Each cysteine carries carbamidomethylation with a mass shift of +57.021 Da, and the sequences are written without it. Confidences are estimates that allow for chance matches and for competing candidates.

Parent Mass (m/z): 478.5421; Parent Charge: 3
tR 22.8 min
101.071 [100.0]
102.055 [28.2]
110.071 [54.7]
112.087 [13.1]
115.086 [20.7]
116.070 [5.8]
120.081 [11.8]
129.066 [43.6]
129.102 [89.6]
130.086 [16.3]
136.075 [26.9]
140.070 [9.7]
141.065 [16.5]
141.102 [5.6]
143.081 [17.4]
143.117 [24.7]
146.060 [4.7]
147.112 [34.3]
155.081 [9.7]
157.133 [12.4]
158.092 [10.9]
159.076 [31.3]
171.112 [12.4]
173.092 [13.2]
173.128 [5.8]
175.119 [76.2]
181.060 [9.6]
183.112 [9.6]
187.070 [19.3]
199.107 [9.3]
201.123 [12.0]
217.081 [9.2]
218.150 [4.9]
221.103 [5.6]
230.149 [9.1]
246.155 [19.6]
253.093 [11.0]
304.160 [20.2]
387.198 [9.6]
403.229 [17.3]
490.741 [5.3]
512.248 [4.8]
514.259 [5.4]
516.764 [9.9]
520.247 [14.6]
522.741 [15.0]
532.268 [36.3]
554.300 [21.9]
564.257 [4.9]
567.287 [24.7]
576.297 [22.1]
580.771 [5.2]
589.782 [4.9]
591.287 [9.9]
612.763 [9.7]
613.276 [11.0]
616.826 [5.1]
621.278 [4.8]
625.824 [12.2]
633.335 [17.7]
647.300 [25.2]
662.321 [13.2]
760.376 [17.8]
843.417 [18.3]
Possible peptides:
1. GANM[Oxidation]HM[Oxidation]LDEVER: 99%
Modifications: oxidation on M4 and oxidation on M6
Theoretical neutral mass: 1432.6075 Da
Precursor mass error: -2.1 ppm
Explained intensity: 41%
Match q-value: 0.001
Measured neutral mass: 1432.604 Da
Residues the ladder does not order: G1-A2, N3-M4, H5-M6
Ion assignments:
mz,ion
101.071,a2
102.055,immonium E
110.071,immonium H
112.087,immonium R-NH3
129.066,b2
158.092,y1-NH3
175.119,y1
304.160,y2
403.229,y3
490.741,y8-CH4SO^2+
514.259,y4-H2O
522.741,y8^2+
532.268,y4
647.300,y5
760.376,y6
843.417,y7-CH4SO

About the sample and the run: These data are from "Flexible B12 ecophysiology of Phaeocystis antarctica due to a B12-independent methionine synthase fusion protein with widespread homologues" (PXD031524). Species of origin: Phaeocystis antarctica. For digestion, trypsin was used. MS/MS acquired on Q Exactive.